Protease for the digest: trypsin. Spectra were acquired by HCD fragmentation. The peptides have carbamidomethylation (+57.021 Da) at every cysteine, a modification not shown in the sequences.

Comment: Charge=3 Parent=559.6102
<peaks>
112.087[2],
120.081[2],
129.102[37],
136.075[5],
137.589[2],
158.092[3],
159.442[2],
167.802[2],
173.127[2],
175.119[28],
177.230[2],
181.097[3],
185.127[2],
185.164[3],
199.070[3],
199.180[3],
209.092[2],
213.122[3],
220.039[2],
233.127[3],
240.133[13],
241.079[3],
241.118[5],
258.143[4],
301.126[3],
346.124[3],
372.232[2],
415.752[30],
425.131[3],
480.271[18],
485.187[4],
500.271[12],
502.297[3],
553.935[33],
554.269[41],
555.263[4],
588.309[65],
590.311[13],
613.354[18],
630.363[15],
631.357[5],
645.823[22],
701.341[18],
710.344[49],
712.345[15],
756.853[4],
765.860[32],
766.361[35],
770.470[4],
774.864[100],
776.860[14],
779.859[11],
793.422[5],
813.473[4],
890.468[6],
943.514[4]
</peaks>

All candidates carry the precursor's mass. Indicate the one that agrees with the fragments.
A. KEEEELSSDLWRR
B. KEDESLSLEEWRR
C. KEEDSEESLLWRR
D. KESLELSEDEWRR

C
Tally of matched b and y ions: 5 for A, 5 for B, 9 for C and 4 for D.

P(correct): 0.99
Ion assignments: 112.087 imm. R-NH3; 158.092 y1-NH3; 175.119 y1; 240.133 b2-H2O; 241.118 b2-NH3; 258.143 b2; 346.124 int. SEE; 372.232 y5++; 415.752 y6++; 480.271 y7++; 485.187 b4-NH3; 500.271 y3-NH3; 553.935 parent-NH3+++; 554.269 parent-NH3+++ isotope; 588.309 y9++; 613.354 y4-NH3; 645.823 y10++; 701.341 y11-H2O++; 710.344 y11++; 765.860 y12-H2O++; 766.361 y12-H2O++ isotope; 774.864 y12++; 813.473 y6-NH3